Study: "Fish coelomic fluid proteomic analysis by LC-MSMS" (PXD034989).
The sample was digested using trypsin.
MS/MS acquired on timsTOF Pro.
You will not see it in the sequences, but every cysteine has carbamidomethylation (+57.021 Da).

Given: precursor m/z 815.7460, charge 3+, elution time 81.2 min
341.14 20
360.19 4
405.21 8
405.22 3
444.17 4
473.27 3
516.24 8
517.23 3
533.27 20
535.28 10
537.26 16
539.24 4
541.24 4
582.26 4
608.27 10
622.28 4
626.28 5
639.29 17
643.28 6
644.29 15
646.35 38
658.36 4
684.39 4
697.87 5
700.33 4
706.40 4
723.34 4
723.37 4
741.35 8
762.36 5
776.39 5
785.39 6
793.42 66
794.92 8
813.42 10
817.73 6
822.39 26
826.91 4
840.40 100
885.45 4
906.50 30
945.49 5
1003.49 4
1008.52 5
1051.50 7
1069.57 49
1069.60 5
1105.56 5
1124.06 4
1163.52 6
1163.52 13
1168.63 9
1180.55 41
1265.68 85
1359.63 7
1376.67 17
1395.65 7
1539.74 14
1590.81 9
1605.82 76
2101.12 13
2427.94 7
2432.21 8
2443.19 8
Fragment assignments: [(840.40, "b9"), (1265.68, "y11"), (1605.82, "y14"), (793.42, "y7"), (1069.57, "y9"), (1180.55, "b12"), (646.35, "y6"), (906.50, "y8"), (822.39, "b9-H2O"), (533.27, "y5"), (341.14, "internal PNE"), (1376.67, "b14"), (537.26, "internal PVPNE"), (644.29, "b7"), (1539.74, "b15"), (1163.52, "b12-NH3"), (535.28, "y9^2"), (1168.63, "y10"), (741.35, "b8"), (516.24, "y5-NH3"), (405.21, "y4"), (1051.50, "b11"), (1359.63, "b14-NH3"), (697.87, "y12^2"), (776.39, "y7-NH3"), (626.28, "b7-H2O"), (700.33, "internal PNEPVY"), (539.24, "b6-H2O"), (360.19, "internal PVY"), (723.34, "b8-H2O"), (473.27, "internal PVYL")]
Interpretation: VTGPDSSPVPNEPVYLFLQNSGK, 99%
Mods: none; Intensity explained: 78%; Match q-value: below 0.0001; Precursor neutral mass: 2444.216 Da